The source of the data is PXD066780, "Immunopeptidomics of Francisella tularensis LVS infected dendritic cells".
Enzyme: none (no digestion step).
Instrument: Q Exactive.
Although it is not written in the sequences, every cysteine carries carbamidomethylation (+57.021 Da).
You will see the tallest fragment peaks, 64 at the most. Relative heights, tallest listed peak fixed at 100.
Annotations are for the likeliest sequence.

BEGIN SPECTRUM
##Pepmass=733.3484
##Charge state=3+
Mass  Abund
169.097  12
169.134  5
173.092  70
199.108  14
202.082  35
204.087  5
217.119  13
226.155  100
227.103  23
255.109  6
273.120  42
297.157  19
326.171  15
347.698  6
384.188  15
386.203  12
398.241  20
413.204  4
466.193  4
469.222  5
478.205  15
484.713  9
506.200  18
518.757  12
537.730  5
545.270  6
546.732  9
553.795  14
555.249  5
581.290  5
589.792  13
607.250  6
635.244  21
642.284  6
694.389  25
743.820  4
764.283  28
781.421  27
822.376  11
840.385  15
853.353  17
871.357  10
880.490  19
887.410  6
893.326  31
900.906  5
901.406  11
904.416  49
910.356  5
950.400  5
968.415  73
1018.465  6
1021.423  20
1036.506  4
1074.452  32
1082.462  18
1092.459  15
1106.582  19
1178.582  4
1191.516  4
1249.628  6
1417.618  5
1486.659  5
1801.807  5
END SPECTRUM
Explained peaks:
  173.09 y(2)
  398.24 y(4)
  694.39 y(7)
  347.70 y(7)^2+
  781.42 y(8)
  880.49 y(9)
  1106.58 y(11)
  553.80 y(11)^2+
  506.20 b(4)
  635.24 b(5)
  764.28 b(6)
  893.33 b(7)
  1021.42 b(8)
  1092.46 b(9)
  546.73 b(9)^2+
  1417.62 b(12)
  900.91 b(16)^2+
  1074.45 b(9)-H2O
  537.73 b(9)-H2O^2+
  743.82 b(13)-H2O^2+
  478.21 a(4)
  607.25 a(5)
  297.16 int PAQ
  326.17 int PEV
  384.19 int SPAQ
  413.20 int PEVS
  581.29 int PEVSPA
Best match: (-17.03)-QEQHEEEKAPEVSPAQPKPG
Reliability: 0.99
Modified residues: cyclisation to pyroglutamate on the N-terminus
Elemental formula: C94H144N26O35
Monoisotopic mass: 2197.0287 Da
Precursor error: -2.4 ppm
From protein: Protein PRRC2C (Prrc2c, Q3TLH4)
Protein's organism: Mus musculus
Measured neutral mass: 2197.023 Da